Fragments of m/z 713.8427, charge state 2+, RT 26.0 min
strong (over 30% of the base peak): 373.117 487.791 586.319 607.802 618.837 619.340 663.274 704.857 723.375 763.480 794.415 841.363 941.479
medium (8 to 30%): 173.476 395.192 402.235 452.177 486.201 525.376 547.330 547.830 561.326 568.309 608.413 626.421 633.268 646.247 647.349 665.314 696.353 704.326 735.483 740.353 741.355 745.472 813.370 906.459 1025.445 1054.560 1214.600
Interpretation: PDC[Carbamidomethyl]IFAHPSPASK (confidence 99%)
Molecular formula: C63H95N17O19S | Precursor error: -0.2 ppm | Cleavages seen: 8 of 12 | Protein: Poly(A) binding protein Nab2 (nab2, B6K495) | Position in protein: 183-195
What each peak is: 373.117 = b3 | 402.235 = y4 | 486.201 = b4 | 568.309 = y6-H2O | 586.319 = y6 | 607.802 = y11^2+ | 633.268 = b5 | 665.314 = y12^2+ | 723.375 = y7 | 794.415 = y8 | 813.370 = a7 | 841.363 = b7 | 941.479 = y9 | 1025.445 = b9 | 1054.560 = y10 | 1214.600 = y11

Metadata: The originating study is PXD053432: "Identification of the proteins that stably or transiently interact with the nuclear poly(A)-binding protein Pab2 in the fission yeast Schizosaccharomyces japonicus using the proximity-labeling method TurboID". Species of origin: Schizosaccharomyces japonicus. Conditions of this sample: material: vegetative cells; genotype: Pab2-TurboID fusion; treatment: bait: Pab2-TurboID proximity labeling; extract: streptavidin enrichment of biotinylated proteins. Proteolysis was carried out with trypsin. Measured on Orbitrap Fusion (HCD).